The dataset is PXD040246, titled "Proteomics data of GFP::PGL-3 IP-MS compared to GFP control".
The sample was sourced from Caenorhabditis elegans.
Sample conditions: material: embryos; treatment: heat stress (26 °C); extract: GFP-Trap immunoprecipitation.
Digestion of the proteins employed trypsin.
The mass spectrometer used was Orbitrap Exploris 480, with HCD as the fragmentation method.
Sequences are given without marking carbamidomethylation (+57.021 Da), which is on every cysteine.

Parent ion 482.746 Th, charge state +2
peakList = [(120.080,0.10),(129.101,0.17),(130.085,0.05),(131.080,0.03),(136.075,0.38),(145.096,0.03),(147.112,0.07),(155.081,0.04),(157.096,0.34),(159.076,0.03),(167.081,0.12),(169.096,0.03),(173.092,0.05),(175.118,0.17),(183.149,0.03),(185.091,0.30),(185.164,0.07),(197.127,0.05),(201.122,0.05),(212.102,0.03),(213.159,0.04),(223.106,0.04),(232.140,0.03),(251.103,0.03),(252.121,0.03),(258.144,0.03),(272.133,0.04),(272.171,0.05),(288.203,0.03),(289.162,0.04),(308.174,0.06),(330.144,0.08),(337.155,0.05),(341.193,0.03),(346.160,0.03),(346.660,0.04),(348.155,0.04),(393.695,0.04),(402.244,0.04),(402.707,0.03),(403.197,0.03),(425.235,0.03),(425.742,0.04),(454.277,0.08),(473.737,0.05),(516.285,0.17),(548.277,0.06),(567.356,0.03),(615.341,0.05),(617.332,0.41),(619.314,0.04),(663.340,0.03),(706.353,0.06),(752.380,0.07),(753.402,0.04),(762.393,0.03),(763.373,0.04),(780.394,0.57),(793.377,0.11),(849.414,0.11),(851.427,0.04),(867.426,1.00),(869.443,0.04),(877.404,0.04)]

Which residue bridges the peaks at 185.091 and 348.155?
Peak-to-peak difference 163.064; matches tyrosine (Y), residue mass 163.063.

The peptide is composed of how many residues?
Its length is 8 residues.

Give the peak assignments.
Imm-Y = 136.075, a2 = 157.096, b2-18 = 167.081, y1 = 175.118, b2 = 185.091, int SY-28 = 223.106, int SY = 251.103, y2-17 = 272.133, y2 = 289.162, b3-18 = 330.144, b3 = 348.155, y3 = 402.244, precursor-18^2+ = 473.737, y4 = 516.285, y5 = 617.332, y6-17 = 763.373, y6 = 780.394, y7-18 = 849.414, y7 = 867.426

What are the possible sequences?
1. PSYTNLNR [almost certain, 99%]

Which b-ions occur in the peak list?
b2 and b3.